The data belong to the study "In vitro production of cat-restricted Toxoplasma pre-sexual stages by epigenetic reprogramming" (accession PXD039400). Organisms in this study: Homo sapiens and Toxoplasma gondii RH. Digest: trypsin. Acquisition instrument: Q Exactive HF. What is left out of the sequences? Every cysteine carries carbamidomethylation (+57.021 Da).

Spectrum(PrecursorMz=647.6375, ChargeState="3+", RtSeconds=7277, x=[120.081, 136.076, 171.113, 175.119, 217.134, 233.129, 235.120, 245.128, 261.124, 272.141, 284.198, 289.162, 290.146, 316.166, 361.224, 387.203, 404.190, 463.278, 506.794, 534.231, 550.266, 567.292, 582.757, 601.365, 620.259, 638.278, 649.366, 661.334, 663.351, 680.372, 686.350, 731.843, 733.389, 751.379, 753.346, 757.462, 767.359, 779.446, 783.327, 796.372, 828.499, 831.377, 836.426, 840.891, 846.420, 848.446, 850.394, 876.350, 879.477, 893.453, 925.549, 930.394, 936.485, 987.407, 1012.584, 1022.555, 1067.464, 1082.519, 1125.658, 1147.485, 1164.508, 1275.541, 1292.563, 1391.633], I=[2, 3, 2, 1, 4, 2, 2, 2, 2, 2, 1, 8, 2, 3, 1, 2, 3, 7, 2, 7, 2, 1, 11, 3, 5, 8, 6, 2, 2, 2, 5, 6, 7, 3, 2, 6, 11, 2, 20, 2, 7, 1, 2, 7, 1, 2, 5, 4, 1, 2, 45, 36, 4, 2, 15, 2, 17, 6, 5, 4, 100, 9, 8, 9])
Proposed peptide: YPFAAVQPHFYTDDNR
Confidence: almost certain
Modifications: none; Formula: C90H121N23O26; Theoretical neutral mass: 1939.8853 Da; Precursor error: +2.8 ppm; Cleavages seen: 13 of 15; Order taken from the database: Y1-P2, T12-D13
Fragment annotation:
ion	m/z
Imm-F	120.081
Imm-Y	136.076
int. AV	171.113
y1	175.119
int. PF-CO	217.134
a2	233.129
int. PH	235.120
int. PF	245.128
b2	261.124
y2	289.162
int. PFA	316.166
int. PFAA	387.203
y3	404.190
y8(2+)	534.231
b5	550.266
y9(2+)	582.757
y5	620.259
y10-NH3(2+)	638.278
y12(2+)	731.843
y13(2+)	767.359
y6	783.327
y14(2+)	840.891
y7	930.394
y8	1067.464
y9-NH3	1147.485
y9	1164.508
y10-NH3	1275.541
y10	1292.563
y11	1391.633